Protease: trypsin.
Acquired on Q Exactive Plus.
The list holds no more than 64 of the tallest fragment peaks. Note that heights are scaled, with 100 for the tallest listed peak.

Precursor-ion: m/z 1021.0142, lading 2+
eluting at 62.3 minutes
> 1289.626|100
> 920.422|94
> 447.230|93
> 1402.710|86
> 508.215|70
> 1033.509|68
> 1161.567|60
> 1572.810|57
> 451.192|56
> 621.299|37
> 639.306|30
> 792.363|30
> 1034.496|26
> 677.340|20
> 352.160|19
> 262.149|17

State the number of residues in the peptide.
21 residues in total.

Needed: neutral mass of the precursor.
Result 2040.014 Da; calc: (m/z − 1.00728) × 2.

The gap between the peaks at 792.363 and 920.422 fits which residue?
With a residue mass of 128.059, glutamine (Q) matches the gap of 128.059.

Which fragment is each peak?
262.149: y2 +SR, 447.230: y5 +GGA, 677.340: y7 +MV, 792.363: y8 +D, 920.422: y9 +Q, 1033.509: y10 +I, 1161.567: y11 +Q, 1289.626: y12 +Q, 1402.710: y13 +L, 1572.810: y15 +GL, 639.306: b8, 451.192: b6-H2O, 508.215: b7-H2O, 621.299: b8-H2O

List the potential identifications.
  EGGGPAGLLQQIQDMVGGASR | 0.99

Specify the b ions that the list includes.
b8.